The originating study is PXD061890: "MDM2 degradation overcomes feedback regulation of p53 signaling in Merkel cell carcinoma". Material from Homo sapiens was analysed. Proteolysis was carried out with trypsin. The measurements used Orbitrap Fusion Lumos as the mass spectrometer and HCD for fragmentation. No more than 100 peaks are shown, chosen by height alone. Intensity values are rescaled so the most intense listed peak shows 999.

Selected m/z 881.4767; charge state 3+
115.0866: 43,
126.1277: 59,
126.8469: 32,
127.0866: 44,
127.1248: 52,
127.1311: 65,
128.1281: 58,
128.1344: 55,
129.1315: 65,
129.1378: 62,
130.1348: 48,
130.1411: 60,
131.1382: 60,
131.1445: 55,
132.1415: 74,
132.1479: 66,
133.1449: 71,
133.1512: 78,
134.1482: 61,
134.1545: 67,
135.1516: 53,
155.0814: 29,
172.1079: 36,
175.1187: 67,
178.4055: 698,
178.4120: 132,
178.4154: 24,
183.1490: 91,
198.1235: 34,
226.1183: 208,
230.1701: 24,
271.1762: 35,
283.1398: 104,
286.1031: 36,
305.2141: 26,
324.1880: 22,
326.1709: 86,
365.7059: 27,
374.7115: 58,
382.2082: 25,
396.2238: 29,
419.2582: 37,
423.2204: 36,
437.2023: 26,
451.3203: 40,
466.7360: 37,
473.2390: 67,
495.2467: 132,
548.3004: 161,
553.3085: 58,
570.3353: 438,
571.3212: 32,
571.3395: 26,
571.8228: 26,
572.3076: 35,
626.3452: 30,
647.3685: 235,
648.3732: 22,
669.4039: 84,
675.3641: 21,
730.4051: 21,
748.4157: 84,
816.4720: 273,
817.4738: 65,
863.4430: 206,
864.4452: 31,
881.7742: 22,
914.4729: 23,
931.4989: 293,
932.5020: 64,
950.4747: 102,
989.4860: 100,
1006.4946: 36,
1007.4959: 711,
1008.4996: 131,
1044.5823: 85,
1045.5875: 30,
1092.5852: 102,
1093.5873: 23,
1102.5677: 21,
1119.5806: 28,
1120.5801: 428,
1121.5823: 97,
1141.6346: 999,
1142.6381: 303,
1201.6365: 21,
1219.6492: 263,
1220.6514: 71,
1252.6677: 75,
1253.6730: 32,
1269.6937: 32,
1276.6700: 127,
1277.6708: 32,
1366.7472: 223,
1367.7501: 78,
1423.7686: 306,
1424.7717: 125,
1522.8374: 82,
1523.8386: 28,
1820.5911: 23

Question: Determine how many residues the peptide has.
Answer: Length: 22 residues.

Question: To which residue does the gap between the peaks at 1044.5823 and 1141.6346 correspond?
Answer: The spacing comes out at 97.0523. That corresponds to proline (P), residue mass 97.0528.

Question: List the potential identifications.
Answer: (tmtpro)-NEVTDSGIVGPQPIDFVPNALR - 99%

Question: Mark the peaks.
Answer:
ion	m/z
reporter ion	126.1277
internal GP-CO	127.0866
reporter ion	127.1248
reporter ion	127.1311
reporter ion	128.1281
reporter ion	128.1344
reporter ion	129.1315
reporter ion	129.1378
reporter ion	130.1348
reporter ion	130.1411
reporter ion	131.1382
reporter ion	131.1445
reporter ion	132.1415
reporter ion	132.1479
reporter ion	133.1449
reporter ion	133.1512
reporter ion	134.1482
reporter ion	134.1545
reporter ion	135.1516
internal GP	155.0814
y1	175.1187
internal PQ-CO	198.1235
internal PQ	226.1183
y2-NH3	271.1762
internal GPQ	283.1398
whole tag	305.2141
internal PID	326.1709
internal VGPQ	382.2082
internal PNAL	396.2238
b1	419.2582
internal PIDF	473.2390
b2	548.3004
y5-NH3	553.3085
y5	570.3353
y10++	571.3212
y5 isotope	571.3395
y10++ isotope	571.8228
internal PIDFV	572.3076
y11-H2O++	626.3452
b3	647.3685
b3 isotope	648.3732
y6	669.4039
y12-NH3++	675.3641
b4-H2O	730.4051
b4	748.4157
y7	816.4720
y7 isotope	817.4738
b5	863.4430
b5 isotope	864.4452
y8-NH3	914.4729
y8	931.4989
y8 isotope	932.5020
b6	950.4747
b7-H2O	989.4860
b7	1007.4959
b7 isotope	1008.4996
y9	1044.5823
y9 isotope	1045.5875
a8	1092.5852
a8 isotope	1093.5873
b8-H2O	1102.5677
b8	1120.5801
b8 isotope	1121.5823
y10	1141.6346
y10 isotope	1142.6381
b9-H2O	1201.6365
b9	1219.6492
b9 isotope	1220.6514
y11-NH3	1252.6677
y11-NH3 isotope	1253.6730
y11	1269.6937
b10	1276.6700
b10 isotope	1277.6708
y12	1366.7472
y12 isotope	1367.7501
y13	1423.7686
y13 isotope	1424.7717
y14	1522.8374
y14 isotope	1523.8386

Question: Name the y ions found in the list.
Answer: y1, y5, y6, y7, y8, y9, y10, y11, y12, y13 and y14.

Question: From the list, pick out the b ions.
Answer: b1, b2, b3, b4, b5, b6, b7, b8, b9 and b10.

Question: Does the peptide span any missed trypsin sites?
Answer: There are none.

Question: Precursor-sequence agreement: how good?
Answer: Error in ppm: +1.8 (calculated m/z 881.4751).